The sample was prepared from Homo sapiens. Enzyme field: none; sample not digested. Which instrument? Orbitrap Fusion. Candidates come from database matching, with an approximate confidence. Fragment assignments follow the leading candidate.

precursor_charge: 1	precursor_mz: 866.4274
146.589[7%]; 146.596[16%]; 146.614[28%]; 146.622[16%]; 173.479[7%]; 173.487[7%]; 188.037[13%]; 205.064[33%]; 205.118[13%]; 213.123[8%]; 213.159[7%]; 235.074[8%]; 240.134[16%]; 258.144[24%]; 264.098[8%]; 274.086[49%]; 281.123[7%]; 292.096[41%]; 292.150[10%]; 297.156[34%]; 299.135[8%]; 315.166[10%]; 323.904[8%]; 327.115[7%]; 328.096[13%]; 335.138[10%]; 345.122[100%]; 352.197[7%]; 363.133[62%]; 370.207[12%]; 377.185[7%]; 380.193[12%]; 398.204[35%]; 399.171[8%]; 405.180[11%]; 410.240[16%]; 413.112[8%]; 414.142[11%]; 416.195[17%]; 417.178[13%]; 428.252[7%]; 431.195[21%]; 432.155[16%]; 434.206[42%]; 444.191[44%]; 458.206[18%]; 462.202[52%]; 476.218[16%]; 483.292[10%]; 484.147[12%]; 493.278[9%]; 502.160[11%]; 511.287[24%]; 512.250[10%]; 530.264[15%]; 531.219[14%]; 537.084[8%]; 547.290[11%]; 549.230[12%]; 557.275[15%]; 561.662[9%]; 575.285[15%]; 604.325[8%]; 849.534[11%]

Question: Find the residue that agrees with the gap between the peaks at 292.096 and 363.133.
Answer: Measured gap 71.037 versus residue mass 71.037: a match to alanine (A).

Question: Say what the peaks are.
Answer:
  345.122 b4-H2O
  363.133 b4
  462.202 b5
  444.191 b5-H2O
  434.206 a5
  292.096 b3
  398.204 b5-CH4SO
  205.064 b2
  258.144 int. SAV
  511.287 b6-CH4SO
  240.134 int. SAV-H2O
  575.285 b6
  557.275 b6-H2O
  205.118 y2
  405.180 int. M(ox)SAV
  547.290 a6
  292.150 y3
  335.138 a4
  264.098 a3
  299.135 b4-CH4SO

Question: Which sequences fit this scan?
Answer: GM(ox)SAVISSV
Reliability: confident, 99%

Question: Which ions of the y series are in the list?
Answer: y2 and y3.

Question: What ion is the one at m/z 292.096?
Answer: m/z 292.096 represents b3, namely the first 3 residues (GMS), charge 1+.

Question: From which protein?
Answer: E3 ubiquitin-protein ligase RNF139 (RNF139, Q8WU17), residues 293 to 301.

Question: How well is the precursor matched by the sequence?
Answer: Error in ppm: -1.6 (calculated m/z 866.4288).